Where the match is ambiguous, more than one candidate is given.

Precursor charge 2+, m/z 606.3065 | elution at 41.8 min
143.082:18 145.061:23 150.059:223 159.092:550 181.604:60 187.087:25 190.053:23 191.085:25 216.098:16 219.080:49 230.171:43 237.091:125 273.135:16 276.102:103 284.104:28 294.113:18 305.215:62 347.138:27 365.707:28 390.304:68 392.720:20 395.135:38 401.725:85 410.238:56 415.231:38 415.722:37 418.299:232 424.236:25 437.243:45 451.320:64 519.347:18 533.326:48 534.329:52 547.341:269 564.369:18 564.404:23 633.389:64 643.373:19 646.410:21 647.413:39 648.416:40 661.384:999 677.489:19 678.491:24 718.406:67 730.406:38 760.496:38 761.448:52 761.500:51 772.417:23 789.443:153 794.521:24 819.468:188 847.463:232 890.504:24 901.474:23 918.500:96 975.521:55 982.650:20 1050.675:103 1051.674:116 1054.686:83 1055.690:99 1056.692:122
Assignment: [TMTpro]-LENWAGSM
Assignment confidence: firm
Alternatives: none found
PTMs: a TMTpro tag on the N-terminus
Chemical formula: C47[13C]7H83N11[15N]2O16S
Calculated monoisotopic mass: 1210.5977 Da
Precursor error: +0.6 ppm
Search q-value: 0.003
Protein: Charged multivesicular body protein 4b (Chmp4b, Q9D8B3)
Taxon: Mus musculus
Cleavage: one end was not made by the enzyme
Peaks accounted for: 150.059 -> y1, 237.091 -> y2, 294.113 -> y3, 418.299 -> b1, 547.341 -> b2, 661.384 -> b3, 847.463 -> b4, 918.500 -> b5, 975.521 -> b6, 219.080 -> y2-H2O, 276.102 -> y3-H2O, 347.138 -> y4-H2O, 643.373 -> b3-H2O, 901.474 -> b5-NH3, 390.304 -> a1, 519.347 -> a2, 633.389 -> a3, 819.468 -> a4, 890.504 -> a5, 145.061 -> int GS, 216.098 -> int AGS, 159.092 -> Imm-W, 305.215 -> intact tag

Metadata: Species: Mus musculus. Sample details: multiplex: pooled TMTpro-16plex channels of mixed experimental conditions. Protease: trypsin. The instrument was Orbitrap Eclipse, and the fragmentation method was HCD.